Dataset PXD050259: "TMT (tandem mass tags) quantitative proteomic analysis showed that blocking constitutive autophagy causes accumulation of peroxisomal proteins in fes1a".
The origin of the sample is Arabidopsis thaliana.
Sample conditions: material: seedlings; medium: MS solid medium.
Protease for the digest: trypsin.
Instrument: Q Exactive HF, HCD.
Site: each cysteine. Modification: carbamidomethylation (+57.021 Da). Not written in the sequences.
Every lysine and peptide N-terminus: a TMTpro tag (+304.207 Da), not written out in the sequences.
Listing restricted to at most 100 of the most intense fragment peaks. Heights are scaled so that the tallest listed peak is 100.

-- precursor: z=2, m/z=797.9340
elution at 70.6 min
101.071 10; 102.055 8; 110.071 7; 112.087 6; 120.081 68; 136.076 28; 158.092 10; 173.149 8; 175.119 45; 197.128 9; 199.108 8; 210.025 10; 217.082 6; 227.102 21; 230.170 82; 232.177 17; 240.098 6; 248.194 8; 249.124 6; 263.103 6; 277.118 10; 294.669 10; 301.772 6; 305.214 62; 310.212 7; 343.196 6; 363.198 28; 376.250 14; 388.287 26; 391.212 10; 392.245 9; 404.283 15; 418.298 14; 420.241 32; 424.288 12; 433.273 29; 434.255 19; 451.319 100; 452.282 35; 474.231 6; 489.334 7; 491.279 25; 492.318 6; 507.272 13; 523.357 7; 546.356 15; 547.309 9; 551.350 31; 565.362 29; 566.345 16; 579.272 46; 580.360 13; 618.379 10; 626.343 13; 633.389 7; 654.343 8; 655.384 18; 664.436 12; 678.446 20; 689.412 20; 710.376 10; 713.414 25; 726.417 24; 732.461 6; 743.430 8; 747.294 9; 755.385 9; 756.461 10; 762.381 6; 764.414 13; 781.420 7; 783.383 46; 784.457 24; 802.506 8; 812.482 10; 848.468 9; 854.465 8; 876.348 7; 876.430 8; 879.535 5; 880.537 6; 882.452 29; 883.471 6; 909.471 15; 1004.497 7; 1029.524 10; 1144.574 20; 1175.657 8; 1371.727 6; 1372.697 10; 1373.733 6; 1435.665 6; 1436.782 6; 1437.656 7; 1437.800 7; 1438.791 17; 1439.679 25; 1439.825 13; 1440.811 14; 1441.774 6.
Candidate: DSFEVFDK
Match probability: 99%
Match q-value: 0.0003
Neutral mass: 1593.853 Da
Order not shown by the fragments: none
Identified fragments: 451.319: y1, 566.345: y2, 713.414: y3, 812.482: y4, 420.241: b1, 507.272: b2, 654.343: b3, 783.383: b4, 882.452: b5, 1029.524: b6, 392.245: a1, 626.343: a3, 755.385: a4, 102.055: imm. E, 120.081: imm. F, 305.214: cleaved tag